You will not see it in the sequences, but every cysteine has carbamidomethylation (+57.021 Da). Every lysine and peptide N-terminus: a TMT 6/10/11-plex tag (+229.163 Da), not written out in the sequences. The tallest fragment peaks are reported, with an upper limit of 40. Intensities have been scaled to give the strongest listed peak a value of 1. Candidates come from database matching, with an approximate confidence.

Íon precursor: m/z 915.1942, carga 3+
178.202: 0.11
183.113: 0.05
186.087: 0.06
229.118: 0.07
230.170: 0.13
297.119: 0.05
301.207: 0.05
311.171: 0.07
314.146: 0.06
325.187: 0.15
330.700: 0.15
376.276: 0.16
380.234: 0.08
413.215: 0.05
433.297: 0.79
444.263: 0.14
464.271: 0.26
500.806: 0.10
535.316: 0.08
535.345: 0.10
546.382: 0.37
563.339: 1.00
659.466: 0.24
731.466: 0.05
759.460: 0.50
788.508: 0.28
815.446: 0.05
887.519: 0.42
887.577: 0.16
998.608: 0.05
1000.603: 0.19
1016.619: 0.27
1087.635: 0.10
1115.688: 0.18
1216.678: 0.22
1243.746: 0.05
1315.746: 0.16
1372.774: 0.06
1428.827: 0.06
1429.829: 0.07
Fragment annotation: 376.276 y1, 433.297 y2, 546.382 y3, 659.466 y4, 788.508 y5, 887.577 y6, 1016.619 y7, 1115.688 y8, 1243.746 y9, 1428.827 y11, 301.207 b1, 464.271 b2, 563.339 b3, 759.460 b5, 887.519 b6, 1000.603 b7, 1087.635 b8, 1216.678 b9, 1315.746 b10, 1372.774 b11, 998.608 y7-H2O, 535.345 a3, 731.466 a5, 186.087 internal-GQ, 229.118 internal-EV, 314.146 internal-GQQ, 325.187 internal-PVQ, 413.215 internal-VGQQ, 230.170 cleaved tag, 1429.829 y11 isotope
Possible sequences:
- AYVPVQLSEVGQQVEVELLGK (confidence 99%)
PTMs: only the fixed ones; Monoisotopic mass: 2742.5573 Da; Precursor mass error: +1.3 ppm; Matched intensity: 88%; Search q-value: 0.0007; Organism: Mus musculus; Neutral mass: 2742.561 Da; Cleavage: one end was not made by the enzyme

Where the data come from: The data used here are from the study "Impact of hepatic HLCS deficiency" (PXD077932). The sample derives from Mus musculus. Sample details: run type: fraction series; material: liver; genotype: Hlcs floxed; time: 24 h fasted; tmt mix: eGFP-injected control and iCre-injected Hlcs liver knockout; fraction: 7. Protease: trypsin. These are HCD spectra acquired on Orbitrap Fusion Lumos.